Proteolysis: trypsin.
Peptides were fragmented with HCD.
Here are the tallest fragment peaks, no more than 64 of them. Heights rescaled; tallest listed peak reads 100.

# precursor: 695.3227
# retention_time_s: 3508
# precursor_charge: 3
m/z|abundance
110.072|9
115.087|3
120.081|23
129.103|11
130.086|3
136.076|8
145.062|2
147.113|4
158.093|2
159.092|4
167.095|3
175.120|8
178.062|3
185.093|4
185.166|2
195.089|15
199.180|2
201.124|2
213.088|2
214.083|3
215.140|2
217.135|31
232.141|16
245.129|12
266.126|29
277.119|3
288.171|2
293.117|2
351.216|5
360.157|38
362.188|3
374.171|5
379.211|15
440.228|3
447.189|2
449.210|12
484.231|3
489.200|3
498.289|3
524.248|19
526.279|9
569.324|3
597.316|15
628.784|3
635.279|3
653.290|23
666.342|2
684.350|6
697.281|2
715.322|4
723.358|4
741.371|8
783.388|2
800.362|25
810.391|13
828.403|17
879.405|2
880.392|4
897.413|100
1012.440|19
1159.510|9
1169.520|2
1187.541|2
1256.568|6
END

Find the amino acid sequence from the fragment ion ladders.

Taking the precursor at m/z 695.3227 with its charge of 3+, we get a neutral mass of 2082.946 Da.

y ladder (C-terminus first), start = water + proton (19.018):
y1 175.120: +156.102 = R
y2 232.141: +57.021 = G
y4 524.248: +292.107 = possibly E + Y
y5 653.290: +129.042 = E
y6 800.362: +147.072 = F
y7 897.413: +97.051 = P
y8 1012.440: +115.027 = D
y9 1159.510: +147.070 = F
y10 1256.568: +97.058 = P
Remainder from the last y ion to MH+: 827.39 = a stretch that the mass alone does not identify

b ladder, starting at 1.007 for a proton, read from the N-terminus:
b2 195.089: +194.082 = possibly G + H
b3 266.126: +71.037 = A
b4 379.211: +113.085 = L/I
b5 526.279: +147.068 = F
b6 597.316: +71.037 = A
b7 684.350: +87.034 = S
b8 741.371: +57.021 = G
b9 828.403: +87.032 = S

The steps fix [gap 194.082]ALFASGSPFDPFE[gap 292.107]GR, where a mass stands for residues that they leave open. L = Leu or Ile.

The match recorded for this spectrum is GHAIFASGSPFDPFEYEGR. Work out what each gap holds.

- GH: calculated 194.080, observed 194.082
- YE: calculated 292.106, observed 292.107
The peptide's calculated mass is 2082.944 Da.

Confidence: confident
Peak labels: y7 = 897.413; int(PFD) = 360.157; int(PF-CO) = 217.135; b3 = 266.126; y6 = 800.362; immonium F = 120.081; y5 = 653.290; y8 = 1012.440; y4 = 524.248; b9 = 828.403; y2 = 232.141; b2 = 195.089; b4 = 379.211; b6 = 597.316; b9-H2O = 810.391; int(PF) = 245.129; y7++ = 449.210; b5 = 526.279; immonium H = 110.072; y9 = 1159.510; b8 = 741.371; y1 = 175.120; immonium Y = 136.076; y10 = 1256.568; b7 = 684.350; int(PFE) = 374.171; a4 = 351.216; int(SP) = 185.093; b8-H2O = 723.358; y7-NH3 = 880.392; y10++ = 628.784; y5-H2O = 635.279; int(FE) = 277.119; b8-H2O++ = 362.188; a6 = 569.324; int(DPFE) = 489.200; a2 = 167.095; b7-H2O = 666.342; y1-NH3 = 158.093; y7-H2O = 879.405; int(DP) = 213.088; int(SG) = 145.062; int(SPFD) = 447.189